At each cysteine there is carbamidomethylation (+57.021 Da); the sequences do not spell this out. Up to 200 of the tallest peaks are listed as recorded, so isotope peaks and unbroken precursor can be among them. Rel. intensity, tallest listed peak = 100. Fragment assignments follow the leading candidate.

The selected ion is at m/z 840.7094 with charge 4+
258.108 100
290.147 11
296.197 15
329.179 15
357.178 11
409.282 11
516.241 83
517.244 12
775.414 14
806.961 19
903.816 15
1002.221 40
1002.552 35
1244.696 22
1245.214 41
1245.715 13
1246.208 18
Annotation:
mz,ion
258.108,b_3
290.147,y_2
296.197,int. VPV
357.178,b_4
409.282,int. PVVL
516.241,y_4
517.244,y_4 isotope
775.414,y_22^3+
Candidates, best first: {"AADVPVVLVGDIDRGHVIAALVGAHAVLDPEDR": "60%"}

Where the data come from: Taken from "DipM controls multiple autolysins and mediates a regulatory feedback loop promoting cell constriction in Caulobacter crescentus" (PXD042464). The material is from Caulobacter vibrioides. Sample conditions: strain: NA1000 derivative; material: cells; extract: anti-FLAG co-immunoprecipitation after formaldehyde crosslinking. Enzyme used for proteolysis: trypsin. The measurements used Q Exactive Plus as the mass spectrometer and HCD for fragmentation.